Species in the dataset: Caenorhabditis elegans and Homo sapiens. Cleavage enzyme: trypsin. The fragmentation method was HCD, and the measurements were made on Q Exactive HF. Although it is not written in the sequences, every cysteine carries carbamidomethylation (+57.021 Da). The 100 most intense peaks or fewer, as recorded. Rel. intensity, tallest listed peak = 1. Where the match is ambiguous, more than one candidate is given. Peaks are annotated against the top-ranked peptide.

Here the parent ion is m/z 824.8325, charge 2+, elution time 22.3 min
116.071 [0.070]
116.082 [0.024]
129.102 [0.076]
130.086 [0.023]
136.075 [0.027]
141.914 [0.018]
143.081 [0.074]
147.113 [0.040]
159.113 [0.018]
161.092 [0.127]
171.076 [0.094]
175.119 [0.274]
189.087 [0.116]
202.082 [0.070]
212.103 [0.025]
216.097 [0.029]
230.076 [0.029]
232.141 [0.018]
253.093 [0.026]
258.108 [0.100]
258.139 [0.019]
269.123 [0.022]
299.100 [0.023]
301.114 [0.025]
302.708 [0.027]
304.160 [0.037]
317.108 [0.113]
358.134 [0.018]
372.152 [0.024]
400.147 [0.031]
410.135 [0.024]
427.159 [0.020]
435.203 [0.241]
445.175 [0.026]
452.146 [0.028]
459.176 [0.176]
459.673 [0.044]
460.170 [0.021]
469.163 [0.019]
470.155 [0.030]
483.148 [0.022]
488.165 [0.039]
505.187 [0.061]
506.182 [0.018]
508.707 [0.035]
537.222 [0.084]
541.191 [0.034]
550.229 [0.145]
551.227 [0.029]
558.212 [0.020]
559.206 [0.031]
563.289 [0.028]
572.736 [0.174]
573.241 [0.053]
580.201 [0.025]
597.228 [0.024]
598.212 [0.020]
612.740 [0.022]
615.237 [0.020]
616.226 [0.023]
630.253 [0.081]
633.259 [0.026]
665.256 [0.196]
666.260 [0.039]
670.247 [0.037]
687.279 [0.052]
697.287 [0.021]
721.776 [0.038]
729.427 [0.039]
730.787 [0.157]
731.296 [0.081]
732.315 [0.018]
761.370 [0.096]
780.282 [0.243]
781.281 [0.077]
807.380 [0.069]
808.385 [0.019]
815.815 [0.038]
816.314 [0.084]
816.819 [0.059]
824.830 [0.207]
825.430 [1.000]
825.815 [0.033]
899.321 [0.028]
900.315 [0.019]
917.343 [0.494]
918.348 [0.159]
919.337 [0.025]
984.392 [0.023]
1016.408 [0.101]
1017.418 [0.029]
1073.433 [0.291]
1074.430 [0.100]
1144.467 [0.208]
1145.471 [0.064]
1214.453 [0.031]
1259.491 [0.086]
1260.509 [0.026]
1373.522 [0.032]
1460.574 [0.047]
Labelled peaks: 161.09 -> a2 | 171.08 -> b2-18 | 175.12 -> y1 | 189.09 -> b2 | 202.08 -> internal SN | 230.08 -> internal ND | 253.09 -> internal HD | 258.11 -> b3-18 | 299.10 -> internal SND-18 | 301.11 -> internal NDA | 304.16 -> y2 | 317.11 -> internal SND | 358.13 -> internal NDAG | 372.15 -> b4-18 | 435.20 -> y3 | 459.18 -> y7^2 | 459.67 -> y7^2 13C | 483.15 -> internal HDDD | 488.17 -> b5-17 | 505.19 -> b5 | 508.71 -> y8^2 | 537.22 -> y9^2 | 550.23 -> y4 | 551.23 -> y4 13C | 558.21 -> b6-18 | 559.21 -> b6-17 | 572.74 -> y10^2 | 573.24 -> y10^2 13C | 615.24 -> b7-18 | 616.23 -> b7-17 | 630.25 -> y11^2 | 665.26 -> y5 | 666.26 -> y5 13C | 687.28 -> y12^2 | 721.78 -> y13-18^2 | 730.79 -> y13^2 | 732.32 -> b8 | 780.28 -> y6 | 781.28 -> y6 13C | 815.82 -> precursor-18^2 | 816.31 -> precursor-17^2 | 816.82 -> precursor-17^2 13C | 824.83 -> precursor^2 | 899.32 -> y7-18 | 917.34 -> y7 | 918.35 -> y7 13C | 984.39 -> b10 | 1016.41 -> y8 | 1017.42 -> y8 13C | 1073.43 -> y9 | 1074.43 -> y9 13C | 1144.47 -> y10 | 1145.47 -> y10 13C | 1214.45 -> b12 | 1259.49 -> y11 | 1373.52 -> y12 | 1460.57 -> y13
What it could be:
1) STSNDAGVHDDDMER | 99%
Modifications: none
Elemental formula: C62H97N21O30S
Theoretical neutral mass: 1647.6431 Da
Mass error: +4.5 ppm
Bond coverage: 13 of 14
Residues the ladder does not order: S1-T2